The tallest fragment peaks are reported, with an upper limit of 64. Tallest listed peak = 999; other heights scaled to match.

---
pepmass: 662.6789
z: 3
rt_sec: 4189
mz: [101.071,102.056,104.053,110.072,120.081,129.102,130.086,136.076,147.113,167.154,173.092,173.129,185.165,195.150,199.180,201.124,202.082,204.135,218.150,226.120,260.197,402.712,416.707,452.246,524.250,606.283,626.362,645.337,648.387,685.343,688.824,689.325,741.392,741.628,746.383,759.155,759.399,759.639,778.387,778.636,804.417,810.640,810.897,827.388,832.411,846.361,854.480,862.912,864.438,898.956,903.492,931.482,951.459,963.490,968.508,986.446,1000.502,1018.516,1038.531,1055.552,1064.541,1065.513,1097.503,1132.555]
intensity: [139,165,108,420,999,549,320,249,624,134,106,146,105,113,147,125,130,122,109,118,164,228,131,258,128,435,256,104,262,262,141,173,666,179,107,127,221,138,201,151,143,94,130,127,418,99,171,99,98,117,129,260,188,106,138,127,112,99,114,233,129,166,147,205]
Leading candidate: GGPRVW[Dioxidation]FVSNIDGTHIAK [80%]
Neutral mass: 1985.015 Da
Assignments: 147.113 y_1, 218.150 y_2, 626.362 y_6, 741.392 y_7, 854.480 y_8, 968.508 y_9, 1055.552 y_10, 685.343 b_6, 832.411 b_7, 416.707 b_7^2, 931.482 b_8, 1018.516 b_9, 1132.555 b_10, 129.102 y_1-H2O, 130.086 y_1-NH3, 201.124 y_2-NH3, 1038.531 y_10-NH3, 1000.502 b_9-H2O, 804.417 a_7, 202.082 int SN, 110.072 imm(H), 120.081 imm(F)

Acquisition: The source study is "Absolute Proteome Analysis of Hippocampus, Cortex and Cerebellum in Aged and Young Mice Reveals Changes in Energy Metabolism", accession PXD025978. The sample derives from Mus musculus. Recorded for this sample: strain: C57BL/10J; extract: SDS lysate, MED FASP LysC and trypsin digest. Peptides were produced with trypsin as the protease. Fragmentation: HCD; instrument: Q Exactive HF.